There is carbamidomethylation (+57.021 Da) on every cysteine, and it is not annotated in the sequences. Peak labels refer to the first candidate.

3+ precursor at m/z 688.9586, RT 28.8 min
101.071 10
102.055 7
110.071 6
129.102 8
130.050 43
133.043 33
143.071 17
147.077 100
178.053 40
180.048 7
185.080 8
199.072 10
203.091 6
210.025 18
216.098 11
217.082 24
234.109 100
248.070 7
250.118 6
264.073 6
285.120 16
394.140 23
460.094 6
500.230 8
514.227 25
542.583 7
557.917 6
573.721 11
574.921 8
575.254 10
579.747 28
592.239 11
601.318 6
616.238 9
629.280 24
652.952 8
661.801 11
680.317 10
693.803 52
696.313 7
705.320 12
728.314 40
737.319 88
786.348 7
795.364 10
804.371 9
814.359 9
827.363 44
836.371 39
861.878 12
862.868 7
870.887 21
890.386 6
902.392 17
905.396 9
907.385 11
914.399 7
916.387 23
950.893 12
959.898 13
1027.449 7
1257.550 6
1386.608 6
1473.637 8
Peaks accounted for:
imm Q: 101.071
imm E: 102.055
imm H: 110.071
y1-NH3: 130.050
imm C(cam): 133.043
y1: 147.077
y2-H2O: 216.098
y2-NH3: 217.082
y2: 234.109
int CS: 248.070
y3: 394.140
b8^2+: 514.227
b9^2+: 579.747
y5: 592.239
b5: 601.318
b10^2+: 629.280
b11^2+: 693.803
b12-H2O^2+: 728.314
b12^2+: 737.319
b14-H2O^2+: 827.363
b14^2+: 836.371
b7: 890.386
y8: 907.385
b15^2+: 916.387
b16-H2O^2+: 950.893
b16^2+: 959.898
b8: 1027.449
b10: 1257.550
b11: 1386.608
b12: 1473.637
Best hit: SRM(+15.99)PICEHMVESPTCSQ
Probability: 99%
Monoisotopic mass: 2063.8533 Da | Protein: Serine protease inhibitor Kazal-type 4 (SPINK4, O60575) | Location: 32-48 | Residues whose order the peaks leave open: S1-I5, C6-E7, P13-T14

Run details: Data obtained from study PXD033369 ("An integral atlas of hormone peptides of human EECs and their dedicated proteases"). Sample: Homo sapiens. Lysates: urea lysis, methanol/chloroform peptide extraction; supernatants acidified. Reduction/alkylation, Oasis HLB SPE. Nano-LC C18 (Poroshell 50 cm), 95 min gradient, Orbitrap Exploris 480 DDA, stepped HCD. Conditions of this sample: genotype: wild type. Digestion enzyme: none used. The measurements were made on Orbitrap Exploris 480.